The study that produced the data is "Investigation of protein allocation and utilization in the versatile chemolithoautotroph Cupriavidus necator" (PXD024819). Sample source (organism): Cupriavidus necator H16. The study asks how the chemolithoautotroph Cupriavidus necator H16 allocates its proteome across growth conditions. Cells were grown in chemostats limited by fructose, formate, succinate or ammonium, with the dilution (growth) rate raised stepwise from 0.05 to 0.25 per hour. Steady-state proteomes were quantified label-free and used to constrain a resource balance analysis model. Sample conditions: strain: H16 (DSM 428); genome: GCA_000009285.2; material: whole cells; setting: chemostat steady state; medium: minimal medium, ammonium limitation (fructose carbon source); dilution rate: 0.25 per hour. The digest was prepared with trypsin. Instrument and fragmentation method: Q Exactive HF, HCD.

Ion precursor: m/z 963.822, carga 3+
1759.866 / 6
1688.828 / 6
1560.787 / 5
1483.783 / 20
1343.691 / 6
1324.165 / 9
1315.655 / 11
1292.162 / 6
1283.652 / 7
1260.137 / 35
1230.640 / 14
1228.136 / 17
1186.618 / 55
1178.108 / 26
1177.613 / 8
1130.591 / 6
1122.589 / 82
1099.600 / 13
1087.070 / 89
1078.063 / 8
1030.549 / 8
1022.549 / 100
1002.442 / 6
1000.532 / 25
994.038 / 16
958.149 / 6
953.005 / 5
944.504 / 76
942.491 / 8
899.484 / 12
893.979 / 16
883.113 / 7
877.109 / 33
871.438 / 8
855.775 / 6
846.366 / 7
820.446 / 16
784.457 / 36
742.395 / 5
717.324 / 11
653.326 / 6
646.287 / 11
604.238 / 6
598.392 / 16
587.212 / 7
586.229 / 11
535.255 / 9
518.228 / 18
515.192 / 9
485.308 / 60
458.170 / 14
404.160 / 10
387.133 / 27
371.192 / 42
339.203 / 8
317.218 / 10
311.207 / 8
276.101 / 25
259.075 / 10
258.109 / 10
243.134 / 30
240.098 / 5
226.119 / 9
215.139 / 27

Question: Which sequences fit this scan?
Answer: IEQM(ox)QAEGVTFRPGVMVTDGELPAGIK (confidence 0.99)

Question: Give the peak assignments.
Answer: 317.218 (y3); 485.308 (y5); 598.392 (y6); 784.457 (y8); 899.484 (y9); 1000.532 (y10); 1099.600 (y11); 1230.640 (y12); 1483.783 (y15); 742.395 (y15++); 820.446 (y16++); 893.979 (y17++); 944.504 (y18++); 994.038 (y19++); 1022.549 (y20++); 1087.070 (y21++); 1122.589 (y22++); 1186.618 (y23++); 1260.137 (y24++); 1324.165 (y25++); 883.113 (y25+++); 243.134 (b2); 371.192 (b3); 518.228 (b4); 646.287 (b5); 717.324 (b6); 846.366 (b7); 1078.063 (y21-H2O++); 1177.613 (y23-H2O++); 1178.108 (y23-NH3++); 1228.136 (y24-CH4SO++); 1292.162 (y25-CH4SO++); 653.326 (b6-CH4SO); 215.139 (a2); 942.491 (precursor-CH4SO+++); 958.149 (precursor-NH3+++); 226.119 (int. PAG); 240.098 (int. EQ-H2O); 258.109 (int. EQ); 276.101 (int. QM(ox)); 339.203 (int. LPAG); 404.160 (int. QM(ox)Q)